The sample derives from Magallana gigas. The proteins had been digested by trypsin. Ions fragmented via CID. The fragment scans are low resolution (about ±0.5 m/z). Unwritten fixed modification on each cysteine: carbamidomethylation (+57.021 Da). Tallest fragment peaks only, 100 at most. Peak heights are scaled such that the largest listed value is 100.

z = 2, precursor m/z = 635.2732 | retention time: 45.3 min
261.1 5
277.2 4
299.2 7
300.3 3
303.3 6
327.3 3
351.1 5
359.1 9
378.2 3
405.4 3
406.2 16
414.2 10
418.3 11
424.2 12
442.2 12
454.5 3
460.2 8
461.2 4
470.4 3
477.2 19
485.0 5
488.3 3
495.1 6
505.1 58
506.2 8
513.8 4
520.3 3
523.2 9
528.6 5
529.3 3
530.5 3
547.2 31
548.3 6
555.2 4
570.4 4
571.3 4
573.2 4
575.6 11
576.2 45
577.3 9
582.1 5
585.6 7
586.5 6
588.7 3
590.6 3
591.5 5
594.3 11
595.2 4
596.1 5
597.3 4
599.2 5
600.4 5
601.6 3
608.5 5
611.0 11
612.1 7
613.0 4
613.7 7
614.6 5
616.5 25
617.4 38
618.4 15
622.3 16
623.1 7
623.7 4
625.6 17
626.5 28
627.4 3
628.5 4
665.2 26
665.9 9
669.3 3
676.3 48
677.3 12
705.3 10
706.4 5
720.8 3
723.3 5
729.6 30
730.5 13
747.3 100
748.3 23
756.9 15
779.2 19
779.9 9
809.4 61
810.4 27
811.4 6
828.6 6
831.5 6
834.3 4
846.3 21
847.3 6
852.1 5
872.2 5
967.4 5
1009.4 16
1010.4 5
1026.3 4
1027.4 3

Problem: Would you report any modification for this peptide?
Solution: No reportable modification.

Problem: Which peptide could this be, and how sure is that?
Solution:
* EMYVAEEDQR [99%]

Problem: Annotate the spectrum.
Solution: y6 (747.3), y8++ or b4-H2O (505.1), y5 (676.3), b5-H2O (576.2), y4 (547.2), parent-H2O++ (626.5), y6 iso1 (748.3), y7 (846.3), y8 (1009.4), b3-H2O (406.2), y5 iso1 (677.3), b3 (424.2), b5 (594.3), y3 (418.3), b6-H2O (705.3), b4 (523.2), b5-H2O iso1 (577.3), y7 iso1 (847.3), y4 iso1 (548.3), y8 iso1 (1010.4), b2 (261.1), b8 (967.4), b6 (723.3), b6-H2O iso1 (706.4), b7-H2O (834.3), b5 iso1 (595.2)

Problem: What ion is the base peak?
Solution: The peak at m/z 747.3 belongs to y6, i.e. the last 6 residues (AEEDQR), charge 1+.

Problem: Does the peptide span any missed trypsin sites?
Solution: No missed sites.

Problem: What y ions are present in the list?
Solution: y3, y4, y5, y6, y7 and y8.